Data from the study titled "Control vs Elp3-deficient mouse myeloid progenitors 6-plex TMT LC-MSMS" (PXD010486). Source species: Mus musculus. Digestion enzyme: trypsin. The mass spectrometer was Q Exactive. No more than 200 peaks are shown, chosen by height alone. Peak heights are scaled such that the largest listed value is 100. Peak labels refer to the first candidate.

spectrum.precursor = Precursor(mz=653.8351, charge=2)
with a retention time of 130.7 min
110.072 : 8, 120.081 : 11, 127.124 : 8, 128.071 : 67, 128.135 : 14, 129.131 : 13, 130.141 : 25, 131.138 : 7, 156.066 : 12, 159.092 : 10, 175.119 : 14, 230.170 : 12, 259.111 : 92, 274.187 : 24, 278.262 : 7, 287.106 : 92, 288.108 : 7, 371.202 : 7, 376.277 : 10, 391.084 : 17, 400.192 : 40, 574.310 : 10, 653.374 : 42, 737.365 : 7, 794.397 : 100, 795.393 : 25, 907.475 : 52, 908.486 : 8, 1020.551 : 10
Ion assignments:
y(6)	794.397
b(2)	287.106
a(2)	259.111
y(7)	907.475
b(3)	400.192
tag reporter	130.141
y(6) 13C	795.393
y(2)	274.187
tag reporter	128.135
y(1)	175.119
tag reporter	129.131
y(4)	574.310
y(8)	1020.551
imm. W	159.092
y(7) 13C	908.486
tag reporter	127.124
y(5)	737.365
tag reporter	131.138
b(2) 13C	288.108
y(3)-NH3	371.202
Proposed sequence: (ac)-PM(ox)ILGYWNVR
Estimated confidence: confident, 98%
PTMs: acetylation on the N-terminus and oxidation on M2
Formula: C61H91N15O15S
Calculated monoisotopic mass: 1305.6540 Da
Matched intensity: 75%
Source protein: Glutathione S-transferase Mu 1 (Gstm1, P10649)
Protein's organism: Mus musculus
Order not shown by the fragments: P1-M2, W7-N8